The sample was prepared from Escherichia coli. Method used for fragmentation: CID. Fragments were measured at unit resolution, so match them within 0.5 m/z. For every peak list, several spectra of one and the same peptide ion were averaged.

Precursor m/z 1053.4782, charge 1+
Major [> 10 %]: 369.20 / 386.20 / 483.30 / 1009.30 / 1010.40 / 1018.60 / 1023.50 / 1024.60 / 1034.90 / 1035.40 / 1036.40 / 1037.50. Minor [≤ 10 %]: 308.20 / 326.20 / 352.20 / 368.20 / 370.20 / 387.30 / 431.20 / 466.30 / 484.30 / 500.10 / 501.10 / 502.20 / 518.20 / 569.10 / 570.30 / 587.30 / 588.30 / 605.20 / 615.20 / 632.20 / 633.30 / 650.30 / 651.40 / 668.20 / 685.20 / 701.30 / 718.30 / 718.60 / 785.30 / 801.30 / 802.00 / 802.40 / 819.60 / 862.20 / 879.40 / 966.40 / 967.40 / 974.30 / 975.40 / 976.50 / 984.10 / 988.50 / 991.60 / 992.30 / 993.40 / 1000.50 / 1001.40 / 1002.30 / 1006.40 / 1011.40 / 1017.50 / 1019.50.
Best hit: SFTMSNPNR, probability 99%
Calculated monoisotopic mass: 1052.4709 Da
Matched intensity: 38%
Bond coverage: 1 of 8
From protein: Aminopeptidase N (pepN, P04825)
Residues: 773-781
Taxon: Escherichia coli
Order taken from the database: S1-N6, P7-R9
Fragment ions: 386.20 y3 +PNR, 369.20 y3-NH3, 483.30 y4-NH3, 1035.40 prec-H2O, 1036.40 prec-NH3, 370.20 y3-NH3 M+1, 387.30 y3 M+1